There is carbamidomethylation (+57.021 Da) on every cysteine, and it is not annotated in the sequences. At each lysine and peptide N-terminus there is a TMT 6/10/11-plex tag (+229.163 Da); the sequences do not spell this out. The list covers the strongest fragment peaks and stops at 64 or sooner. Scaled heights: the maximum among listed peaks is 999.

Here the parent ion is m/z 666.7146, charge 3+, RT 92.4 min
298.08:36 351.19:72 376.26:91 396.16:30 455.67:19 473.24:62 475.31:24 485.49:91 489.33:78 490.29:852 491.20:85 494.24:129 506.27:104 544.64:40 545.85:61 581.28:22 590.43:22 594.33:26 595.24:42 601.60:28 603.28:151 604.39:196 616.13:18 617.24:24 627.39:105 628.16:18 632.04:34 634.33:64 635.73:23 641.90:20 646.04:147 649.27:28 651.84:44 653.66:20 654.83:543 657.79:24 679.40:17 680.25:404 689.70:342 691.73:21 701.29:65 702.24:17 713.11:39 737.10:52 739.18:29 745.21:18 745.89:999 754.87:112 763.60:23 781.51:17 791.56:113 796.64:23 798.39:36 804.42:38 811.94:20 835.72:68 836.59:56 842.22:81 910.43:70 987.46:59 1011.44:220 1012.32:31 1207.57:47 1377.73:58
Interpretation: YIQFETPVTSINK [almost certain, 99%]
Molecular formula: C87[13C]8H150N18[15N]2O26 | Error: -1.0 ppm | Intensity explained: 73% | Bond coverage: 8 of 12 | Protein match: Flavin-containing monooxygenase 3 (Fmo3, P97501) | Residues: 103-115 | Organism: Mus musculus | Observed mass: 1997.122 Da
Labelled peaks: 376.26 [y1], 396.16 [y5++], 473.24 [y2-NH3], 485.49 [y7-H2O++], 490.29 [y2], 491.20 [y2 isotope], 494.24 [y7++], 506.27 [b2 or b6++], 545.85 [b7-H2O++], 595.24 [b8-H2O++], 603.28 [y3], 604.39 [b8++], 617.24 [b3-NH3], 634.33 [b3], 646.04 [b9-H2O++], 654.83 [b9++], 689.70 [b10-H2O++], 745.89 [b11-H2O++], 754.87 [b11++], 791.56 [y5], 910.43 [b5], 987.46 [y7], 1011.44 [b6], 1012.32 [b6 isotope], 1207.57 [b8], 1377.73 [b10-H2O]

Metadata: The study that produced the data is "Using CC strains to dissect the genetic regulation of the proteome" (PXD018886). The sample is from Mus musculus. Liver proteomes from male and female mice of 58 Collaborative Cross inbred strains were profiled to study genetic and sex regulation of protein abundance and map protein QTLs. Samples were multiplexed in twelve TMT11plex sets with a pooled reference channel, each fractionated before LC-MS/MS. Sample details: material: liver; strain: Collaborative Cross inbred strains (mixed); mixed: 10 Collaborative Cross mice of both sexes plus pooled reference channel. Proteolytic enzyme: trypsin. Note that the data were acquired on Orbitrap Fusion Lumos with CID fragmentation. Expect fragment mass errors of up to 0.5 m/z.